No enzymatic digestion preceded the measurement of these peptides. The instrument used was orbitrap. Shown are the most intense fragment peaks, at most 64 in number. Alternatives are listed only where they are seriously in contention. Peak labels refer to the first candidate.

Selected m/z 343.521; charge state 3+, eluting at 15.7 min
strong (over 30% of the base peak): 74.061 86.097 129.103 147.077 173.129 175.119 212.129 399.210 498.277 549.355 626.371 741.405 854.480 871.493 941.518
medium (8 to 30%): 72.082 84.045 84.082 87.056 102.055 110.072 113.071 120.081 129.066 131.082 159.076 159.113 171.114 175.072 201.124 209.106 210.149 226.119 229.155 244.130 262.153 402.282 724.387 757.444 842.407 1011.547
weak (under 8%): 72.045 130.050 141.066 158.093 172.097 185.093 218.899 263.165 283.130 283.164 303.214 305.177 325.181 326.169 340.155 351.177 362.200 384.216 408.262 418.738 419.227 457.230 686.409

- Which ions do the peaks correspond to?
  72.082 = immonium V; 84.082 = immonium K-NH3; 86.097 = immonium L/I; 110.072 = immonium H; 147.077 = a_2; 158.093 = y_1-NH3; 173.129 = internal-SL-CO; 175.072 = b_2; 175.119 = y_1; 201.124 = internal-SL; 244.130 = internal-DK; 262.153 = y_2; 305.177 = y_5-NH3²⁺; 362.200 = y_6-H2O²⁺; 399.210 = y_3; 418.738 = y_7-H2O²⁺; 419.227 = y_7-NH3²⁺; 498.277 = y_4; 626.371 = y_5; 724.387 = y_6-NH3; 741.405 = y_6; 854.480 = y_7; 941.518 = y_8

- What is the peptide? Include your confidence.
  {"SSLDKVHSR": "confident, 99%"}

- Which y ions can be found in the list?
  y1, y2, y3, y4, y5, y6, y7 and y8.

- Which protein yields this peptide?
  Microtubule cross-linking factor 2 (MTCL2, O94964), residues 1421 to 1429.